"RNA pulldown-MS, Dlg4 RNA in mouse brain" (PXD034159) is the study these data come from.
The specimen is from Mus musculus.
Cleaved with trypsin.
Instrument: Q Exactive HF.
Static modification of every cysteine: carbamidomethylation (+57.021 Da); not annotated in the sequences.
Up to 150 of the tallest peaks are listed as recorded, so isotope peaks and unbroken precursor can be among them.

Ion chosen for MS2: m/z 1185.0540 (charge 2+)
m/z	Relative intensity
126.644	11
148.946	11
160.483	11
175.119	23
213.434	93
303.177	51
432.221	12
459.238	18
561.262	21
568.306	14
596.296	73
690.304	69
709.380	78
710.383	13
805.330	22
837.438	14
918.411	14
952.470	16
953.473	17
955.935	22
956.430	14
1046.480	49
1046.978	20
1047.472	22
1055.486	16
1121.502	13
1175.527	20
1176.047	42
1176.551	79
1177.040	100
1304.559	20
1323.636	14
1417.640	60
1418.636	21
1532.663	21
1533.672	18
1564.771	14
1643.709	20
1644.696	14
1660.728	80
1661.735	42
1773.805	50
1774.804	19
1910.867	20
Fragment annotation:
y1+ +R 175.119
y3+ +GA 303.177
y4+ +E 432.221
y5+ +E 561.262
y6+ +E 690.304
y7+ +D 805.330
y8+ +L 918.411
y9+ +Q 1046.480
y11+ +EE 1304.559
y12+ +L 1417.640
y13+ +D 1532.663
y14+ +Q 1660.728
y15+ +I 1773.805
y16+ +H 1910.867
y16++ 955.935
y18++ +QA 1055.486
b4+ 459.238
b5+ +H 596.296
b6+ +I 709.380
b7+ +Q 837.438
b8+ +D 952.470
b11+ +LEE 1323.636
b13+ +QL 1564.771
y14-NH3+ 1643.709
parent-H2O++ 1176.047
b6+ iso1 710.383
b8+ iso1 953.473
y16++ iso1 956.430
parent-H2O++ iso1 1176.551
y12+ iso1 1418.636
y13+ iso1 1533.672
y14+ iso1 1661.735
y15+ iso1 1774.804
Possible peptides: {"KMQAHIQDLEEQLDEEEGAR": "99%"}
PTMs: none
Monoisotopic mass: 2368.0965 Da
Precursor error: -1.3 ppm
Backbone bonds with an ion: 15 of 19
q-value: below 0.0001
From protein: Myosin-10 (Myh10, Q61879)
Order not shown by the fragments: K1-M2, Q3-A4, G18-A19